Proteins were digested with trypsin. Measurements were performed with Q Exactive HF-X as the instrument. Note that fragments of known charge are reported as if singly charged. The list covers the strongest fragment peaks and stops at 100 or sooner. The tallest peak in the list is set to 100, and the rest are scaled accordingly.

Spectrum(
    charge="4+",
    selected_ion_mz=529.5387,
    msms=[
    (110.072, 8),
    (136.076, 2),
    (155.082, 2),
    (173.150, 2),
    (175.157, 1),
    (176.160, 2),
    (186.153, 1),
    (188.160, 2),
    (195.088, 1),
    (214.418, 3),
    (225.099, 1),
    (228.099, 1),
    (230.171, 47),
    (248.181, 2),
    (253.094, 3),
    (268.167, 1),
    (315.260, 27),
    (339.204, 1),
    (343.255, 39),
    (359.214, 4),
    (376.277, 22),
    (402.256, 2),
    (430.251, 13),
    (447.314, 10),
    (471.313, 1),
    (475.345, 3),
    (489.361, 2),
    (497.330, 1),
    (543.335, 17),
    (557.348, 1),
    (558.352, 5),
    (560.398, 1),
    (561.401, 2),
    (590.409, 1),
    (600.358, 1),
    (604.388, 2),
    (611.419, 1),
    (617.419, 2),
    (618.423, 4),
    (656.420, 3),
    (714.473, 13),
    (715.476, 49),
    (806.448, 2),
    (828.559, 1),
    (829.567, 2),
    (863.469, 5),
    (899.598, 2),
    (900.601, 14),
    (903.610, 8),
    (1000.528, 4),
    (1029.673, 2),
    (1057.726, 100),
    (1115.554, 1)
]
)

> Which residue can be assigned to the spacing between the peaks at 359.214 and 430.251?
With a residue mass of 71.037, alanine (A) matches the gap of 71.037.

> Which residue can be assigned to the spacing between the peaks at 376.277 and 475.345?
The gap equals 99.068 and corresponds to valine (V), which has a residue mass of 99.068.

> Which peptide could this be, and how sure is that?
* [TMT6plex]-EALLSSAVDHGSDEVK[TMT6plex], very high, 99%

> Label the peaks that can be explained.
376.277: y(1)
475.345: y(2)
604.388: y(3)
806.448: y(5)
863.469: y(6)
1000.528: y(7)
1115.554: y(8)
359.214: b(1)
430.251: b(2)
543.335: b(3)
656.420: b(4)
402.256: a(2)
110.072: immonium H
230.171: intact tag

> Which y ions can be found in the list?
y1, y2, y3, y5, y6, y7 and y8.

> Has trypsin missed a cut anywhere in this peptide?
Count: 0.

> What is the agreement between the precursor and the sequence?
Error -0.2 ppm vs. calculated m/z 529.5388.